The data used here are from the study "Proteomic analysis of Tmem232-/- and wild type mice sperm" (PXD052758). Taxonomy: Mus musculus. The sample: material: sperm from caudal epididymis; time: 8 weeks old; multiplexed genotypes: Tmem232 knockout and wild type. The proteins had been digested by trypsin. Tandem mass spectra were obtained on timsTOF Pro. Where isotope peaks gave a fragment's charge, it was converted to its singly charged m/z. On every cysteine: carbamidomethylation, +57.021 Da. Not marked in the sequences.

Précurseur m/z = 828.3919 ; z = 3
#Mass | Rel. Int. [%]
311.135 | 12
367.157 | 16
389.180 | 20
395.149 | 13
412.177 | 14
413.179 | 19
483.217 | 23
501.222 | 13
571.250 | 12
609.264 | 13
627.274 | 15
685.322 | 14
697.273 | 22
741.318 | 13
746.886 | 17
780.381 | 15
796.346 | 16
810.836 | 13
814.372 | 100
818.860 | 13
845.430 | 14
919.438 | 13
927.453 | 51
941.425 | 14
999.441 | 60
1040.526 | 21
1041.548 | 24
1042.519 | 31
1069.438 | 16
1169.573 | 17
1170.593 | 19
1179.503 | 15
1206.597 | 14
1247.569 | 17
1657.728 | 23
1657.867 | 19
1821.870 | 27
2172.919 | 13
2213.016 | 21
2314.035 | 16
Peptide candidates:
- (ac)-SAQTASGPTEDQVEILEYNFNK: 90%
Modifications: acetylation on the N-terminus; Chemical formula: C107H163N27O41; Calculated monoisotopic mass: 2482.1500 Da; Error: +1.6 ppm; Explained intensity: 40%; Bond coverage: 6 of 21; Source protein: Homeodomain-only protein (Hopx, Q8R1H0); Residues: 2-23; Organism: Mus musculus; Measured neutral mass: 2482.154 Da
Annotation:
  685.32 y5
  814.37 y6
  927.45 y7
  1040.53 y8
  1169.57 y9
  501.22 b5
  796.35 y6-H2O
  1821.87 y15-NH3
  311.14 b3-H2O
  412.18 b4-H2O
  483.22 b5-H2O
  627.27 b7-H2O
  1069.44 b11-H2O